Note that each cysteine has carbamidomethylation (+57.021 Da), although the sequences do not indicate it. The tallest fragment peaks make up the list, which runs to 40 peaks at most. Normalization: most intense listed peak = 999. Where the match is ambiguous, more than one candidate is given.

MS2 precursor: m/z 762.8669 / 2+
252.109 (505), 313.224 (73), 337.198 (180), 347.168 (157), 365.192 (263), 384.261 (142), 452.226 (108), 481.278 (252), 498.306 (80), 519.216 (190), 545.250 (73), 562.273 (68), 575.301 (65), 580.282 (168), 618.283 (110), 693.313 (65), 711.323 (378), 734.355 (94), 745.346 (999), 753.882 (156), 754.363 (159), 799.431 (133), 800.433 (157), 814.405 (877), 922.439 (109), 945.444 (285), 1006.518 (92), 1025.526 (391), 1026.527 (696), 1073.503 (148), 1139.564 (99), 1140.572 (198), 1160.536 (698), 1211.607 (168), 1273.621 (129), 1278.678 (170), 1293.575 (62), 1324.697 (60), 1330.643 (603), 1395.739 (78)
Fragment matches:
814.405 y8
1160.536 y11
1330.643 y13
252.109 b3
711.323 b7
945.444 y9
365.192 b4
519.216 y5
337.198 a4
580.282 b6
347.168 y3
1073.503 y10
1273.621 y12
618.283 y6
452.226 b5
734.355 y14++
1006.518 b10
562.273 b6-H2O
693.313 b7-H2O
ID: GHGISQMPVVGDDGR
P(correct): 99%
Modifications: none
Calculated mass: 1523.7151 Da
Bond coverage: 10 of 14
From protein: Cystathionine beta-synthase (MXAN_2041, Q1DAQ3)
Position in protein: 360-374
Another precursor seems to contribute: KALANPEPVIEDAR [z=2] - b3 313.224, b4 384.261, b5 498.306, y7 799.431, y9 1025.526, y10 1139.564

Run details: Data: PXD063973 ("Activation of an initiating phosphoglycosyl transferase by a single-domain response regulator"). Derived from Myxococcus xanthus DK 1622. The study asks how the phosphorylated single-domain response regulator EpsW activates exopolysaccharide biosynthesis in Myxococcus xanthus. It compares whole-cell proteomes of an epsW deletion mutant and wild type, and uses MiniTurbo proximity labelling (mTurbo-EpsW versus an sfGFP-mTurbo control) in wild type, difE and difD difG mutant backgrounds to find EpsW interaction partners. Sample details: strain: DK1622 background; material: cells. The sample was digested using trypsin. Mass spectrometer Orbitrap Exploris 480, fragmentation HCD.